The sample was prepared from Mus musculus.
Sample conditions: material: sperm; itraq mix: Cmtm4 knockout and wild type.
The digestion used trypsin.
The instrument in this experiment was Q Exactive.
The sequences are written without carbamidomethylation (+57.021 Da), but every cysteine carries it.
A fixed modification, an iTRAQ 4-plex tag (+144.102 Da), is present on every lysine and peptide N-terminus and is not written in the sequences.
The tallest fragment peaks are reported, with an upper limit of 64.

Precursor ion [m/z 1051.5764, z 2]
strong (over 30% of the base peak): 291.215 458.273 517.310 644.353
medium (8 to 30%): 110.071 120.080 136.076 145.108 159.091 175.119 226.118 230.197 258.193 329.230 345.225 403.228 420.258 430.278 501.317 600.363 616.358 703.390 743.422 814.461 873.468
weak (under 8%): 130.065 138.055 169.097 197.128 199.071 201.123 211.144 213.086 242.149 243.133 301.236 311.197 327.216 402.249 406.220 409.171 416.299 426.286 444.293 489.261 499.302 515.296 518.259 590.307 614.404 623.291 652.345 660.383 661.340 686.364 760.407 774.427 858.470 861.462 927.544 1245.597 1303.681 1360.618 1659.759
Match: LAEWVAIQSVSAWPEK
Reliability: 99%
Also possible: none found
Mods: only the fixed ones | Precursor error: -3.3 ppm | Intensity explained: 66% | From protein: Cytosolic non-specific dipeptidase (Cndp2, Q9D1A2) | Taxon: Mus musculus
Fragment assignments: y(3)+ (517.310) | b(3)+ (458.273) | y(1)+ (291.215) | b(4)+ (644.353) | b(5)+ (743.422) | tag ion (145.108) | b(6)+ (814.461) | b(1)+ (258.193) | a(4)+ (616.358) | y(2)-NH3+ (403.228) | y(4)+ (703.390) | Imm-W (159.091) | a(1)+ (230.197) | a(3)+ (430.278) | b(2)+ (329.230) | y(2)+ (420.258) | b(7)+ (927.544) | y(2)-H2O+ (402.249) | y(3)-H2O+ (499.302) | y(6)+ (861.462) | y(5)+ (774.427) | int IQ (242.149) | y(4)-NH3+ (686.364) | a(2)+ (301.236)